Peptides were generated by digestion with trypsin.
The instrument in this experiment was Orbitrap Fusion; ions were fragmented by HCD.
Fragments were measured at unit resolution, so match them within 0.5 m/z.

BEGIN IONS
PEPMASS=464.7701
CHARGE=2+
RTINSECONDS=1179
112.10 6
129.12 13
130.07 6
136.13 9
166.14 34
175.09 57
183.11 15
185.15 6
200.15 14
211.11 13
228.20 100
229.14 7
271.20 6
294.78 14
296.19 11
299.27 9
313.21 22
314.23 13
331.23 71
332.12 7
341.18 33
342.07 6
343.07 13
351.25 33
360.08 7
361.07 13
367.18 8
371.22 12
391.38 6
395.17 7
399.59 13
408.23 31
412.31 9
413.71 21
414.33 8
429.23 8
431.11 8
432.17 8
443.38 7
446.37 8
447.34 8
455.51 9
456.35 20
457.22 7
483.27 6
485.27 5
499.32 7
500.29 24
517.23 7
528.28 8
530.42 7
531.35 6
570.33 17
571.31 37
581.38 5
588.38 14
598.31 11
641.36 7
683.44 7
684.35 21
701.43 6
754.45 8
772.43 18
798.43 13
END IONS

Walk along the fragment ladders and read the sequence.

In neutral form, the 2+ precursor at m/z 464.7701 has a mass of 927.526 Da.

The y ions, taken from the C-terminus, build up from water plus a proton (19.018):
y1 175.09: +156.07 = R
y2 331.23: +156.14 = R
y3 446.37: +115.14 = D
y4 517.23: +70.86 = A
y5 588.38: +71.15 = A
y6 701.43: +113.05 = L/I
Delta (MH+ - last y): 227.10 = a gap, perhaps A + R, or K/Q + V, or L/I + N

Starting from a proton (1.007), the b series reads from the N-terminus:
b2 228.20: +227.19 = a gap, perhaps A + R, or K/Q + V, or L/I + N
b3 341.18: +112.98 = L/I
b4 412.31: +71.13 = A
b5 483.27: +70.96 = A
b6 598.31: +115.04 = D
b7 754.45: +156.14 = R
From the final b ion to the full peptide (MH+, water subtracted): 156.07 = R

The steps fix <227.19>LAADRR, where a mass stands for residues that they leave open. Read L as L or I.

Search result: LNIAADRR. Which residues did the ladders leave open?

227.19 Da is LN, whose residues add up to 227.127.
The whole peptide comes to 927.525 Da, against 927.526 measured.

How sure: almost certain, 99%
Peak labels: 228.20 [b2] | 331.23 [y2] | 175.09 [y1] | 571.31 [y5-NH3] | 351.25 [y6++] | 341.18 [b3] | 408.23 [y7++] | 500.29 [y4-NH3] | 313.21 [a3 or y2-H2O] | 684.35 [y6-NH3] | 570.33 [y5-H2O or a6] | 294.78 [y5++] | 588.38 [y5] | 200.15 [a2] | 211.11 [b2-NH3] | 798.43 [y7-NH3] | 598.31 [b6] | 412.31 [b4] | 429.23 [y3-NH3] | 754.45 [b7] | 446.37 [y3] | 499.32 [y4-H2O] | 683.44 [y6-H2O] | 517.23 [y4] | 395.17 [b4-NH3] | 483.27 [b5] | 701.43 [y6] | 581.38 [b6-NH3]